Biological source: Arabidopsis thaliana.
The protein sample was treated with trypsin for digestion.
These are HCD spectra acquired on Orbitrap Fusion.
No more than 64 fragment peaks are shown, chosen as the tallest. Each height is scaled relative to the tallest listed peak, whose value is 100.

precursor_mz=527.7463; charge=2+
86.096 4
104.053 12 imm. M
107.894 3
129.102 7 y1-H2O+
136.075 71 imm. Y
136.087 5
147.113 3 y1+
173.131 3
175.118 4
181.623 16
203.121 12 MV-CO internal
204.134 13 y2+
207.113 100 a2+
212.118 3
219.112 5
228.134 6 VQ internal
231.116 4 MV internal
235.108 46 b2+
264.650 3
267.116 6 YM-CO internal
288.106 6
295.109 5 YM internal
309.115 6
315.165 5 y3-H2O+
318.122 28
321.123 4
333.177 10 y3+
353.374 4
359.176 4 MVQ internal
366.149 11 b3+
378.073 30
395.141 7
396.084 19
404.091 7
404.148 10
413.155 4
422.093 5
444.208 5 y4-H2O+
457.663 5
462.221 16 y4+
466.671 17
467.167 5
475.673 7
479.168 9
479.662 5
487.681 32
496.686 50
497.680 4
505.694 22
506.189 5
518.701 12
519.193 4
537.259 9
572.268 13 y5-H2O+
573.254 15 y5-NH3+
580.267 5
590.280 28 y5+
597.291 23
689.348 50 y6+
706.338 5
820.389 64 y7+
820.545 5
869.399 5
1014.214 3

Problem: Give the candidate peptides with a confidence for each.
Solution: AYMVQEEGK (almost certain, 99%)

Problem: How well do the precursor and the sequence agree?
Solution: From the calculated m/z, 527.7473, an error of -1.9 ppm follows.

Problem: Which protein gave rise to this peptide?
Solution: COX assembly mitochondrial protein (At5g16060, Q9LFR9), residues 81 to 89.